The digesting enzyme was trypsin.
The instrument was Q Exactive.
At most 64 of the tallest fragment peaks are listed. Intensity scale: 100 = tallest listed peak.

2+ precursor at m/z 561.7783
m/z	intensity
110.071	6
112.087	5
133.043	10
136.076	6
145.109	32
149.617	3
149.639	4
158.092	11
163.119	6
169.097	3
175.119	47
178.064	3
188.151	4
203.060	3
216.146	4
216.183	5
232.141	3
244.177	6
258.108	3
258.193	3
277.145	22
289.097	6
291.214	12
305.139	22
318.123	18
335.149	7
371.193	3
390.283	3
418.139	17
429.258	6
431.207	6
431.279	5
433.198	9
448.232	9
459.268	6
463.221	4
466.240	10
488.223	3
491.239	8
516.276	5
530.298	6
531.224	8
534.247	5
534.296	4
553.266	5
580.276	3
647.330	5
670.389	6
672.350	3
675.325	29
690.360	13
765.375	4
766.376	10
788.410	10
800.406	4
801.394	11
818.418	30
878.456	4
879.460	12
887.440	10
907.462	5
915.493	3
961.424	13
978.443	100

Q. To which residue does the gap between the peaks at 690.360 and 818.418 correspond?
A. The gap comes to 128.058. The residue that fits is glutamine (Q), residue mass 128.059.

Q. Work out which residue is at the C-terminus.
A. Arginine, R.

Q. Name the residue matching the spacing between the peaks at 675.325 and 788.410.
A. The residue mass of leucine or isoleucine (L/I) is 113.084, which matches the gap of 113.085.

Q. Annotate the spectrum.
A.
- 175.119: y(1) +R
- 335.149: y(2) +C(+57.02)
- 448.232: y(3) +L
- 690.360: y(5) +EL
- 818.418: y(6) +Q
- 305.139: b(1) +(+144.10)-C(+57.02)
- 433.198: b(2) +Q
- 675.325: b(4) +EL
- 788.410: b(5) +L
- 158.092: y(1)-NH3
- 318.123: y(2)-NH3
- 431.207: y(3)-NH3
- 672.350: y(5)-H2O
- 800.406: y(6)-H2O
- 801.394: y(6)-NH3
- 277.145: a(1)
- 534.247: a(3)
- 647.330: a(4)
- 553.266: parent-NH3++
- 258.108: int QE
- 371.193: int QEL
- 112.087: R-NH3 immonium
- 133.043: C(cam) immonium
- 145.109: whole tag

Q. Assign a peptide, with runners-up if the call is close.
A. (+144.10)-C(+57.02)QELLC(+57.02)R, probability 98%

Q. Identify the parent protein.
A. Group 10 secretory phospholipase A2 (Pla2g10, Q9QXX3), residues 111 to 117.

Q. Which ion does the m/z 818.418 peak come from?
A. Ion y(6) is the peak at m/z 818.418: the last 6 residues (QELLCR), charge 1+.

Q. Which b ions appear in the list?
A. b1, b2, b4 and b5.

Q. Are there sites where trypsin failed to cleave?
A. No, none.